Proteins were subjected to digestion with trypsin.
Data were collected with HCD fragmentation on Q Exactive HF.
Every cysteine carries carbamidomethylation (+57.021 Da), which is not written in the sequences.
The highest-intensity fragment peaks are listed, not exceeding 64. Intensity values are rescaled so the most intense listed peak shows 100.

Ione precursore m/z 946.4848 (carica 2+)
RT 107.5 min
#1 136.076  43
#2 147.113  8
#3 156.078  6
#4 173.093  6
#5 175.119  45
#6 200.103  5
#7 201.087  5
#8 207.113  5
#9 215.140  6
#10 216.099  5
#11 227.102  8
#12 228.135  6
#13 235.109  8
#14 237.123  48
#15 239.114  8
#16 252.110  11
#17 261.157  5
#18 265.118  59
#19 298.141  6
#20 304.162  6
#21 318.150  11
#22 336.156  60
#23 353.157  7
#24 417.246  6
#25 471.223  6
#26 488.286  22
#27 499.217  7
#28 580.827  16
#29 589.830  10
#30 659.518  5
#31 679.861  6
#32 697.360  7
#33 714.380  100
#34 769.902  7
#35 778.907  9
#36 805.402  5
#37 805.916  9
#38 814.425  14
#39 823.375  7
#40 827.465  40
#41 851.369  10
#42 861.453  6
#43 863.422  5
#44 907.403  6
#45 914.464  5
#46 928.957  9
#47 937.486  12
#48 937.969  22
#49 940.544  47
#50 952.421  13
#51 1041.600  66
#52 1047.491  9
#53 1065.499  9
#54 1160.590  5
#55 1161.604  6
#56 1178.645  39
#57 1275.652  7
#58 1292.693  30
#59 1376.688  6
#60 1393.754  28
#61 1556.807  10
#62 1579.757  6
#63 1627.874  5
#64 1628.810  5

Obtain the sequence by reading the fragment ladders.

Precursor at m/z 946.4848 and 2+, hence neutral mass 1890.955 Da.

y ions, from the C-terminus, starting at water plus a proton (19.018):
y1 175.119: +156.101 = R
y2 304.162: +129.043 = E
y3 417.246: +113.084 = L/I
y4 488.286: +71.040 = A
y6 714.380: +226.094 = a gap (could be E + P, in either order)
y7 827.465: +113.085 = L/I
y8 940.544: +113.079 = L/I
y9 1041.600: +101.056 = T
y10 1178.645: +137.045 = H
y11 1292.693: +114.048 = N
y12 1393.754: +101.061 = T
y13 1556.807: +163.053 = Y
Interval from the last y ion to the full peptide (MH+): 335.16 = an unread stretch

b-ion series, N-terminus onward, starting at 1.007 (a proton):
b2 265.118: +264.111 = a gap (could be T + Y, in either order)
b3 336.156: +71.038 = A
b4 499.217: +163.061 = Y
b(n) 851.369: +352.152 = an unread stretch
b(n) 952.421: +101.052 = T
b(n) 1065.499: +113.078 = L/I
b(n) 1275.652: +210.153 = a gap (could be L/I + P, in either order)

b 1275.652 plus y 714.380 differs from the neutral mass plus two protons by 97.06 = P
b 1275.652 plus y 488.286 differs from the neutral mass plus two protons by 129.03 = E

From these steps alone: <gap 264.111>AYTNHTLLPEALER. L = Leu or Ile.

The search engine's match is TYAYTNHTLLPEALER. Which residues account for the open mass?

The gap of 264.111 is TY, calculated 264.111.
Total: 1890.948 Da calculated, 1890.955 Da from the precursor.

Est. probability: 99%
Annotated peaks: 714.380 = y6+, 1041.600 = y9+, 336.156 = b3+, 265.118 = b2+, 237.123 = a2+, 940.544 = y8+, 175.119 = y1+, 136.076 = imm. Y, 827.465 = y7+, 1178.645 = y10+, 1292.693 = y11+, 1393.754 = y12+, 937.969 = p-NH3++, 488.286 = y4+, 580.827 = y10-H2O++, 814.425 = y14++, 952.421 = b8+, 937.486 = p-H2O++, 252.110 = int(NH), 318.150 = b3-H2O+, 589.830 = y10++, 1556.807 = y13+, 851.369 = b7+, 1065.499 = b9+, 805.916 = y14-NH3++, 778.907 = y13++, 1047.491 = b9-H2O+, 235.109 = int(YA), 239.114 = int(HT), 227.102 = int(PE), 353.157 = int(TNH), 823.375 = a7+, 769.902 = y13-H2O++, 499.217 = b4+, 697.360 = y6-NH3+, 1275.652 = b11+, 417.246 = y3+, 304.162 = y2+, 471.223 = a4+, 298.141 = int(PEA), 215.140 = int(TL), 173.093 = int(EA-CO), 201.087 = int(EA), 1160.590 = b10-H2O+, 207.113 = int(YA-CO), 216.099 = int(TN)